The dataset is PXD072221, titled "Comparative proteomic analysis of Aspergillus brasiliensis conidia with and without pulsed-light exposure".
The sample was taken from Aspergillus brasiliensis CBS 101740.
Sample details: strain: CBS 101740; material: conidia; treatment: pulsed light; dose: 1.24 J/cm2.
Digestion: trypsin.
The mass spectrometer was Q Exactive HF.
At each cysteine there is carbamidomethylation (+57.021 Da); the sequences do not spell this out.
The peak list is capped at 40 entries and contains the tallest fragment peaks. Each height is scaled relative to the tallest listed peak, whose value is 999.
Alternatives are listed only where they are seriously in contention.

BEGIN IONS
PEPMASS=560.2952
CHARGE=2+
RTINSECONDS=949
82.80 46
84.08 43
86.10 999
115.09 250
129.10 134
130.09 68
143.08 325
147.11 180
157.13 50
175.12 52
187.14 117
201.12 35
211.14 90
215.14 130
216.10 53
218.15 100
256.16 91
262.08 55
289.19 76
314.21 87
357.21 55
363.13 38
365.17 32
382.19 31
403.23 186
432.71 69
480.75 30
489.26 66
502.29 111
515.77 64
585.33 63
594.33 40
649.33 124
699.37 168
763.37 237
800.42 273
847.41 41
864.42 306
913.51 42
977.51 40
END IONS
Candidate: AALTNM[+15.9949]VNAAK
Assignment confidence: 99%
Intensity explained: 88%; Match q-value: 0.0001; Organism: Aspergillus brasiliensis; Precursor neutral mass: 1118.576 Da; Order not fixed by the main ion series: none
Peak identities: 84.08: K-NH3 immonium, 86.10: L/I immonium, 115.09: a2, 129.10: y1-H2O, 130.09: y1-NH3, 143.08: b2, 147.11: y1, 187.14: internal LT-CO, 201.12: y2-NH3, 215.14: internal LT, 216.10: internal TN, 218.15: y2, 256.16: b3, 262.08: internal NM[+15.9949], 289.19: y3, 357.21: b4, 382.19: y7++, 403.23: y4, 432.71: y8++, 480.75: y9-NH3++, 489.26: y9++, 502.29: y5, 515.77: y10-H2O++, 585.33: y6-CH4SO, 649.33: y6, 763.37: y7, 800.42: y8-CH4SO, 847.41: y8-NH3, 864.42: y8, 913.51: y9-CH4SO, 977.51: y9